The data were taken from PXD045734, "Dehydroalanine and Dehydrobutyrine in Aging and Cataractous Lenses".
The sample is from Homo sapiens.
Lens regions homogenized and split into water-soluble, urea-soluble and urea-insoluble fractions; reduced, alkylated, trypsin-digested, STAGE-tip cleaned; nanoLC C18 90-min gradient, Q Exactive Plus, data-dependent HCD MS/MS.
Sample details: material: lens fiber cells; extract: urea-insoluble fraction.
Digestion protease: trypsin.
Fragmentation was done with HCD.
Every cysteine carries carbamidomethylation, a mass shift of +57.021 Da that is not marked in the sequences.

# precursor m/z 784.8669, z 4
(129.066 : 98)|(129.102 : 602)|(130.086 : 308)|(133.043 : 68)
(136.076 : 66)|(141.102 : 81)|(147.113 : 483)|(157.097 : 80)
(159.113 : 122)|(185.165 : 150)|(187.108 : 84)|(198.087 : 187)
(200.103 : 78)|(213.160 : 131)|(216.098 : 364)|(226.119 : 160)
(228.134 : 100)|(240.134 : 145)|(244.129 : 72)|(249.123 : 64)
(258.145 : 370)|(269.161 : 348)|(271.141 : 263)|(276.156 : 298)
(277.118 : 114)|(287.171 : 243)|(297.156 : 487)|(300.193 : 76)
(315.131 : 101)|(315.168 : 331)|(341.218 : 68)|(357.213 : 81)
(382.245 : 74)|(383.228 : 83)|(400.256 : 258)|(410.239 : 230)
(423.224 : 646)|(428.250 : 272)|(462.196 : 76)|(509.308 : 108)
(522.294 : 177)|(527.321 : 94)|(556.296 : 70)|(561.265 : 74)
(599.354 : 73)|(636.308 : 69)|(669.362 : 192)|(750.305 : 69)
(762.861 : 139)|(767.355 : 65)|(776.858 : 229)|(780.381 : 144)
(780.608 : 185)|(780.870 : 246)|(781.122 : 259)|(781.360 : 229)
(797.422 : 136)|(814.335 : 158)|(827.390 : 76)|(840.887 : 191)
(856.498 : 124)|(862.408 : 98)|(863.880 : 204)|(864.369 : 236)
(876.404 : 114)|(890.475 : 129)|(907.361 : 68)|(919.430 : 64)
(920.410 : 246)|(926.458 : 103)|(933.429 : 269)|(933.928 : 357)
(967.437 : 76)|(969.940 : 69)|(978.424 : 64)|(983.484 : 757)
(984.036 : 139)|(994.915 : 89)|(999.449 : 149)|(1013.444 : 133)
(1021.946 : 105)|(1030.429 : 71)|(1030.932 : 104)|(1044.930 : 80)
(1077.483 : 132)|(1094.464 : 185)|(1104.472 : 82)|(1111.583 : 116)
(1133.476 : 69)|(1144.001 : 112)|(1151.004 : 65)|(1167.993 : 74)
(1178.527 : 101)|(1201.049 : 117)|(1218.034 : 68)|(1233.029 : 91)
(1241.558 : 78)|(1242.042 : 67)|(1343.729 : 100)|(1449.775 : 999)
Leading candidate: AGSVLVQAGPWVGYEQANCKGEQFVFEK with a calcium ion in place of two protons (+37.947 Da); the site is not settled
ID confidence: 0.90
From protein: Beta-crystallin B2 (CRYBB2, P43320)
Location: 49-76
Taxon: Homo sapiens
Fragment matches: 983.484: y8, 423.224: y3, 129.102: y1-H2O, 297.156: b4-H2O, 147.113: y1, 258.145: y2-H2O, 216.098: b3, 315.168: b4, 130.086: y1-NH3, 276.156: y2, 428.250: b5, 400.256: a5, 287.171: a4, 410.239: b5-H2O, 669.362: y5, 198.087: b3-H2O, 780.608: prec-NH3^4, 522.294: y4, 226.119: AGP internal, 797.422: y6, 1077.483: b20^2, 1111.583: y9, 509.308: b6-H2O, 926.458: y7, 315.131: GEQ internal, 129.066: b2, 527.321: b6, 1233.029: y21-NH3^2, 357.213: GSVL internal, 1241.558: y21^2, 462.196: GEQF internal, 300.193: SVL internal, 244.129: GSV internal, 556.296: y9^2, 636.308: y10^2, 133.043: immonium C(cam), 341.218: LVQ internal, 136.076: immonium Y